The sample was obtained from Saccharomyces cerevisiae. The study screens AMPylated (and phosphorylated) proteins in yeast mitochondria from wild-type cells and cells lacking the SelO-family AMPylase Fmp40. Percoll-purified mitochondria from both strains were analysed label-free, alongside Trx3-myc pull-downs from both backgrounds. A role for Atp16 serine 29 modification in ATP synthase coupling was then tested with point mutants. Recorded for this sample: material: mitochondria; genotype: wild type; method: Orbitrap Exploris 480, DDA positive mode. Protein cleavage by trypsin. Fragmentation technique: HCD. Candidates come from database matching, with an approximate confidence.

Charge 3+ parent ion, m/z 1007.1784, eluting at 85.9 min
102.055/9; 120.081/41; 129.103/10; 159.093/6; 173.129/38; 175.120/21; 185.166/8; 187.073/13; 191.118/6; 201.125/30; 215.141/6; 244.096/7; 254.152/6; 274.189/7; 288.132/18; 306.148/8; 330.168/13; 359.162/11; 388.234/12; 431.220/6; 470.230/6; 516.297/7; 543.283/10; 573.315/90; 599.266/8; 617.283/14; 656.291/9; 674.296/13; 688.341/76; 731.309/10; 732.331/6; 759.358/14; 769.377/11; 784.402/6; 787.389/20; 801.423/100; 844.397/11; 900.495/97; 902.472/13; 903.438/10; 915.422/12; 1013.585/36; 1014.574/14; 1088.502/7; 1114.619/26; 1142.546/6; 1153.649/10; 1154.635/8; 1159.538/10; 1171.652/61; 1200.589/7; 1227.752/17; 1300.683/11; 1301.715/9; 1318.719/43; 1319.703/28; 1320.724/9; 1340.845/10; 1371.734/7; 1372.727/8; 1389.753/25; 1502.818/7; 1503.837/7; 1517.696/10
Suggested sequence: SIETGEGIDWATGEALAFGTLVLDGQNVR (confident, 99%)
Modified residues: none
Monoisotopic mass: 3018.4934 Da
Share of listed intensity explained: 77%
Cleavages seen: 22 of 28
Protein: 2-oxoglutarate dehydrogenase, mitochondrial (KGD1, P20967)
Location: 639-667
Order not fixed by the main ion series: S1-I2, G5-E6, D9-W10, T12-A15
Peak assignments:
ion	m/z
y1	175.12
y2	274.19
y3	388.23
y4	516.30
y5	573.32
y6	688.34
y7	801.42
y8	900.50
y9	1013.59
y10	1114.62
y11	1171.65
y12	1318.72
y13	1389.75
b2	201.13
b3	330.17
b4	431.22
b6	617.28
b7	674.30
b8	787.39
b10	1088.50
b11	1159.54
b15	1517.70
y7-NH3	784.40
y11-H2O	1153.65
y11-NH3	1154.64
y13-H2O	1371.73
y13-NH3	1372.73
b5-H2O	470.23
b6-H2O	599.27
b7-H2O	656.29
b8-H2O	769.38
a2	173.13
int. GE	187.07
int. TL	215.14
int. GEG	244.10
int. FGT	306.15
imm(E)	102.06
imm(F)	120.08
imm(W)	159.09